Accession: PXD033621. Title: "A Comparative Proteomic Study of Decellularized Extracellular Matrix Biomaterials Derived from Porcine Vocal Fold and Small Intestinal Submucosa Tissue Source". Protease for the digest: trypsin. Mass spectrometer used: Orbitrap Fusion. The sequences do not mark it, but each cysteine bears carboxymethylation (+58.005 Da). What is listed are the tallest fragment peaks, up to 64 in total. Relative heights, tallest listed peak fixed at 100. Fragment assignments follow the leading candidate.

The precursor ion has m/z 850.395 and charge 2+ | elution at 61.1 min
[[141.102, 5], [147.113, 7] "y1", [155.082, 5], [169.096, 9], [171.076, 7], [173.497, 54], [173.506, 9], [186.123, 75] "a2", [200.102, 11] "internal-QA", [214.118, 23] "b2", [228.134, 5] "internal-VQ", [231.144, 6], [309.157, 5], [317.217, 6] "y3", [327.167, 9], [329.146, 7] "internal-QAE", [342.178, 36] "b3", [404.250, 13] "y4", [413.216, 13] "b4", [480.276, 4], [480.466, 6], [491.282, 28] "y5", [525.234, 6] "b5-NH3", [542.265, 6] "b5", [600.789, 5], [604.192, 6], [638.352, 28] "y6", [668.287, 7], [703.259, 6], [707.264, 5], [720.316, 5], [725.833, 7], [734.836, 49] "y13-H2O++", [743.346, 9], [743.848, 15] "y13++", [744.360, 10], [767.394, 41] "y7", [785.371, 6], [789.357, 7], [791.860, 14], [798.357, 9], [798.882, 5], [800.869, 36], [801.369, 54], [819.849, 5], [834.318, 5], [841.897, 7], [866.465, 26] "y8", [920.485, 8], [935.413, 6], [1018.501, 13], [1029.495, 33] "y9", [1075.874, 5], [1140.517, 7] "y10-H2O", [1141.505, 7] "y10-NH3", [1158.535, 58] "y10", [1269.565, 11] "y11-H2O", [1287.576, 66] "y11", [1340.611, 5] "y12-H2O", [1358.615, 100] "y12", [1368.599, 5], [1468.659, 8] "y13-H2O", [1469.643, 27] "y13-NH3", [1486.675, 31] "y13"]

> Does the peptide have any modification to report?
Yes, it has dioxidation on M7.

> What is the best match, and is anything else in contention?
{"NVQAEEM[Dioxidation]VEFSSGLK": "90%"}